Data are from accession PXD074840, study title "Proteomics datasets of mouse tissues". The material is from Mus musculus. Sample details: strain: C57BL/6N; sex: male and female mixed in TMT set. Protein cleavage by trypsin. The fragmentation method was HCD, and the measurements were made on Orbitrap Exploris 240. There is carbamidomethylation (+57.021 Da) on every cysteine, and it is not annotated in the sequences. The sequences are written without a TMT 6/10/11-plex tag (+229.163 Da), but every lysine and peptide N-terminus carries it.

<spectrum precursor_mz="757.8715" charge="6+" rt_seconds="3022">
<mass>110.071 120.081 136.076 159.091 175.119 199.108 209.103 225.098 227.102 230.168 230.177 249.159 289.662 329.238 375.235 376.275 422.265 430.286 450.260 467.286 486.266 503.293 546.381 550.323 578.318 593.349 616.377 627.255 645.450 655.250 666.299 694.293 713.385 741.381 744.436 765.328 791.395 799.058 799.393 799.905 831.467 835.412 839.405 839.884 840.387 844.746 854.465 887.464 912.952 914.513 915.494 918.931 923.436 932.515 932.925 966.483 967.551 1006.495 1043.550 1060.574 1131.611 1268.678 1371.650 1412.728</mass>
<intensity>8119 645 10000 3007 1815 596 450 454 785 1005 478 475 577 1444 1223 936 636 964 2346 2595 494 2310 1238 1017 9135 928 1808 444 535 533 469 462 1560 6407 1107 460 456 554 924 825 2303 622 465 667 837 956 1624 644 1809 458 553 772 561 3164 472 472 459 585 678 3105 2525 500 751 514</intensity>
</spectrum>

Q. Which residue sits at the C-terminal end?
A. R (arginine).

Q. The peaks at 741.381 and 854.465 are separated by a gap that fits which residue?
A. The distance between the peaks is 113.084, which fits the residue mass of leucine or isoleucine (L/I), 113.084.

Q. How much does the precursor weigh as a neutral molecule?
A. With 1.00728 as the proton mass, (m/z − 1.00728) × 6 = 4541.185 Da.

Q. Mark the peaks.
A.
m/z 175.119: y1 +R
m/z 375.235: y3 +SI
m/z 503.293: y4 +Q
m/z 616.377: y5 +I
m/z 744.436: y6 +Q
m/z 831.467: y7 +S
m/z 932.515: y8 +T
m/z 1060.574: y9 +Q
m/z 1131.611: y10 +A
m/z 1268.678: y11 +H
m/z 1412.728: y13 +GS
m/z 799.905: y14²⁺ +W
m/z 912.952: y16²⁺ +PE
m/z 966.483: y23³⁺
m/z 450.260: b2 +GY
m/z 578.318: b3 +Q
m/z 741.381: b4 +Y
m/z 854.465: b5 +I
m/z 967.551: b6 +L
m/z 1371.650: b9 +ECD
m/z 799.058: b16³⁺
m/z 844.746: b17³⁺ +H
m/z 486.266: y4-NH3
m/z 914.513: y8-H2O
m/z 915.494: y8-NH3
m/z 1043.550: y9-NH3
m/z 791.395: y14-NH3²⁺
m/z 422.265: a2
m/z 550.323: a3
m/z 713.385: a4
m/z 199.108: PE-CO internal
m/z 209.103: HA internal
m/z 225.098: SH internal
m/z 227.102: PE internal
m/z 694.293: PEWGSH internal
m/z 110.071: H immonium
m/z 136.076: Y immonium
m/z 159.091: W immonium
m/z 230.168: tag ion
m/z 799.393: b16³⁺ 13C

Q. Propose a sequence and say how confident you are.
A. GYQYILECDHHGGDYKHWPEWGSHAQTSQIQSIR (prob. 0.99)